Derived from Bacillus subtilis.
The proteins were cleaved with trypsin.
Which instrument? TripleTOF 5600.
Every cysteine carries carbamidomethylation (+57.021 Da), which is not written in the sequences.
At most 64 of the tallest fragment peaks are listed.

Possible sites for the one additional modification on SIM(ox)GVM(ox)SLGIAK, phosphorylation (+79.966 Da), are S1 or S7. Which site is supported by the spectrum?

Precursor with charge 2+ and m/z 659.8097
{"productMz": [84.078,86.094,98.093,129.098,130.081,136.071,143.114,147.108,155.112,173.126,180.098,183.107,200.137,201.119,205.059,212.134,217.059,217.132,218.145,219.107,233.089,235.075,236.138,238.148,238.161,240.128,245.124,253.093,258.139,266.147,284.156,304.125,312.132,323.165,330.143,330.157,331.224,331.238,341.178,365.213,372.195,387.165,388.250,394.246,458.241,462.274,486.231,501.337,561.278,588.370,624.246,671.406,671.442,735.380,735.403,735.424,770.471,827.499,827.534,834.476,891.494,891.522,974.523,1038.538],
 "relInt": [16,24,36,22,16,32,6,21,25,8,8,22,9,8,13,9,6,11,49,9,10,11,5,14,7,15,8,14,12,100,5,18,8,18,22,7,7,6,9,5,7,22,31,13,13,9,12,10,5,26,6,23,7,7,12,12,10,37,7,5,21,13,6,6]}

The modified residue is S1: S(ph)IM(ox)GVM(ox)SLGIAK. Compatible with y6 at 588.370, y7 at 735.403 and y9 at 891.494: S1. Not compatible: S7.

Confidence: 99%
Fragment ions: y3 at 331.238; y4 at 388.250; y5 at 501.337; y6 at 588.370; y7 at 735.403; y8 at 834.476; y9 at 891.494; y10 at 1038.538; y2-H2O at 200.137; y7-CH4SO at 671.406; y8-CH4SO at 770.471; y9-CH4SO at 827.499; b3-H3PO4 at 330.143; b4-H3PO4 at 387.165; b5-H3PO4 at 486.231; a2 at 253.093; imm L/I at 86.094